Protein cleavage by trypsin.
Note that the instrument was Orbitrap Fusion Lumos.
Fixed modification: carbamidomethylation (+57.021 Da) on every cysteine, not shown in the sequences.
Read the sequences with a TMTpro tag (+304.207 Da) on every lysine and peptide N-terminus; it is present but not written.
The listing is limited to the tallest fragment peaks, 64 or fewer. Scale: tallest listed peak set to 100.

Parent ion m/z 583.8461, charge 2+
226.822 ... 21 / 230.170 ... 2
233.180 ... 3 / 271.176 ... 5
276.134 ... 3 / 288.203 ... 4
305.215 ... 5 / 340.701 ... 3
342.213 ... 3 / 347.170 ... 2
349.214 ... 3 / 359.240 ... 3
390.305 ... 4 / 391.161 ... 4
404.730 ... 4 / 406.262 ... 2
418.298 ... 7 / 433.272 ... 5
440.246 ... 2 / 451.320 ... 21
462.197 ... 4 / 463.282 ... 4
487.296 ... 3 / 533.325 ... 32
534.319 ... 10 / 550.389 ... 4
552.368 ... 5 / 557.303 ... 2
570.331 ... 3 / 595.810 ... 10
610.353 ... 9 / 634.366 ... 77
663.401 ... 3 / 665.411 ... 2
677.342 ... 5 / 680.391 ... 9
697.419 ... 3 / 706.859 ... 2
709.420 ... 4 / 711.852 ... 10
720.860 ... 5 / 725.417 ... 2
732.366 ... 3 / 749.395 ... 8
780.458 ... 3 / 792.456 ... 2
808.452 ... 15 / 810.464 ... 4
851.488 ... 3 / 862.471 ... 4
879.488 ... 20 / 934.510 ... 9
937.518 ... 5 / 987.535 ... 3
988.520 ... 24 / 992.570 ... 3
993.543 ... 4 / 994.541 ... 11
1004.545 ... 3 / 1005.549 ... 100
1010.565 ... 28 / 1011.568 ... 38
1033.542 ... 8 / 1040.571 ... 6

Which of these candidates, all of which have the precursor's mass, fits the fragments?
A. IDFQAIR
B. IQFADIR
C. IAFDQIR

A, peptide IDFQAIR.

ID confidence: 99%
Fragment matches: 271.18 y2-NH3, 288.20 y2, 305.22 intact tag, 342.21 y3-NH3, 347.17 internal FQA, 359.24 y3, 390.31 a1, 391.16 internal DFQ, 418.30 b1, 462.20 internal DFQA, 487.30 y4, 533.33 b2, 634.37 y5, 680.39 b3, 732.37 y6-NH3, 749.40 y6, 780.46 a4, 808.45 b4, 851.49 a5, 879.49 b5, 992.57 b6